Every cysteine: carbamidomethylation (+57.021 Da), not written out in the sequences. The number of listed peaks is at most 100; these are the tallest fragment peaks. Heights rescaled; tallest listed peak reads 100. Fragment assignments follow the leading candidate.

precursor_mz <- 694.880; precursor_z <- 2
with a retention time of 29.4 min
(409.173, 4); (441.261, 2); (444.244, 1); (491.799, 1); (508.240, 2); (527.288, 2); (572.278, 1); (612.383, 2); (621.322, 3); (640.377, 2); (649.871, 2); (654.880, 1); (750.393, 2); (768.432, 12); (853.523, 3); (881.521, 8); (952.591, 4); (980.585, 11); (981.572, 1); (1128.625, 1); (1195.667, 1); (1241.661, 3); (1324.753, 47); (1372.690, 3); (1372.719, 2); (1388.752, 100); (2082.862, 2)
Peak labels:
y3: 409.173
y4: 508.240
y5: 621.322
b4: 527.288
b5: 640.377
b6: 768.432
b7: 881.521
b7 2+: 441.261
b8: 980.585
y4-CH4SO: 444.244
a5: 612.383
a7: 853.523
a8: 952.591
precursor: 1388.752
Assignment: IREQLQIVM[Oxidation]DK (confident)
Modifications: oxidation on M9
Molecular formula: C59H105N17O19S
Intensity explained: 69%
Cleavages seen: 5 of 10
Measured neutral mass: 1387.745 Da
Residues the ladder does not order: I1-Q4, M9-K11

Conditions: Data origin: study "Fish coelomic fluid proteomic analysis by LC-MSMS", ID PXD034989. Enzyme used for proteolysis: trypsin. Acquisition was done on timsTOF Pro.